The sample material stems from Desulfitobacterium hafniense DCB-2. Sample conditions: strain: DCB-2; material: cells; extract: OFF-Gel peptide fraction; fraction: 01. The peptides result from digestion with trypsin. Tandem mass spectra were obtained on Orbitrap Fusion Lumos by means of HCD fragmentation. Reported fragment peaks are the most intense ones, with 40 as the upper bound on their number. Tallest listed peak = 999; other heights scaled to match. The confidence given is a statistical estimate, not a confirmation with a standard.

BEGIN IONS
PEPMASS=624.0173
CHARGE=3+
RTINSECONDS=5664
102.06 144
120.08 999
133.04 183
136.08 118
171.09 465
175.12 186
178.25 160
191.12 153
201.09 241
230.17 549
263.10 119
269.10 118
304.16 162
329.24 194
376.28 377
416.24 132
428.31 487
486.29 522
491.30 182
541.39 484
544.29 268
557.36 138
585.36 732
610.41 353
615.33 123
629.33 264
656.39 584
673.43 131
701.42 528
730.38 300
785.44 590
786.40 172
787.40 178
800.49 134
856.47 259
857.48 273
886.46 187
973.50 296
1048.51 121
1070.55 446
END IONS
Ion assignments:
immonium E: 102.06
immonium C(cam): 133.04
y1: 175.12
cleaved tag: 230.17
y2: 304.16
b1: 329.24
b2: 428.31
b3: 541.39
y5: 629.33
a4: 673.43
b4: 701.42
y6: 730.38
b5: 800.49
y8: 886.46
y9: 973.50
y10: 1070.55
Likeliest peptide: [TMT6plex]-VVIC[Carbamidomethyl]VPSGVTPVEER, probability 99%
Modified residues: a TMT 6/10/11-plex tag on the N-terminus and carbamidomethylation on C4 | Chemical formula: C79[13C]4H141N20[15N]O25S | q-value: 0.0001 | From protein: Cell shape-determining protein MreB (mreB, B8FVF4) | Protein positions: 100-114 | Species: Desulfitobacterium hafniense | Residues whose order the peaks leave open: G8-V9, P11-E13